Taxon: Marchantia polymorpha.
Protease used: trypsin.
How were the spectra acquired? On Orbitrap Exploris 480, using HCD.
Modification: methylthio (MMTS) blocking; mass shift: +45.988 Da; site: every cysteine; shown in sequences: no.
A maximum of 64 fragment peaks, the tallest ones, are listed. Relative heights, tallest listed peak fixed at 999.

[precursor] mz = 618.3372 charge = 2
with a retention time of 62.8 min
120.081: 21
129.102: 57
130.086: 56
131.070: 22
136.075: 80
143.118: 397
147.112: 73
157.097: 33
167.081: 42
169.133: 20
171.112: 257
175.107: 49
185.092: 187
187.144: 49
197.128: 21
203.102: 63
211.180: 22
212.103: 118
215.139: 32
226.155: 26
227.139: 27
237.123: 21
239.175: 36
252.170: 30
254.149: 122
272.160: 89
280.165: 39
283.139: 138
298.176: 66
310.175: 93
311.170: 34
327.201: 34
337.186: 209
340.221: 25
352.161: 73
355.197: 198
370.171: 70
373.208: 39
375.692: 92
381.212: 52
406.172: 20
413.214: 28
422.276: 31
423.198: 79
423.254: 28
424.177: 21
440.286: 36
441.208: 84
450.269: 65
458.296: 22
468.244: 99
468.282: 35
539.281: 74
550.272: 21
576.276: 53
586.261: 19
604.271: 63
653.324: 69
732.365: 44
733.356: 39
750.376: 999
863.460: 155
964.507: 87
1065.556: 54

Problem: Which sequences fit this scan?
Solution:
1) GLTTLPNASAYK (fairly confident, 90%)

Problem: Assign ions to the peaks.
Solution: 147.112 -> y1 | 310.175 -> y2 | 381.212 -> y3 | 468.244 -> y4 | 539.281 -> y5 | 653.324 -> y6 | 750.376 -> y7 | 375.692 -> y7^2+ | 863.460 -> y8 | 964.507 -> y9 | 1065.556 -> y10 | 171.112 -> b2 | 272.160 -> b3 | 373.208 -> b4 | 129.102 -> y1-18 | 130.086 -> y1-17 | 732.365 -> y7-18 | 733.356 -> y7-17 | 254.149 -> b3-18 | 355.197 -> b4-18 | 468.282 -> b5-18 | 143.118 -> a2 | 175.107 -> internal TT-28 | 185.092 -> internal TT-18 | 187.144 -> internal LT-28 | 197.128 -> internal LT-18 | 203.102 -> internal TT | 212.103 -> internal PN | 215.139 -> internal LT | 283.139 -> internal PNA | 370.171 -> internal PNAS | 441.208 -> internal PNASA | 604.271 -> internal PNASAY | 136.075 -> imm. Y

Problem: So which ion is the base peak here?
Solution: That peak, m/z 750.376, is y7: the last 7 residues (PNASAYK), charge 1+.

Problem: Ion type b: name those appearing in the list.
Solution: b2, b3 and b4.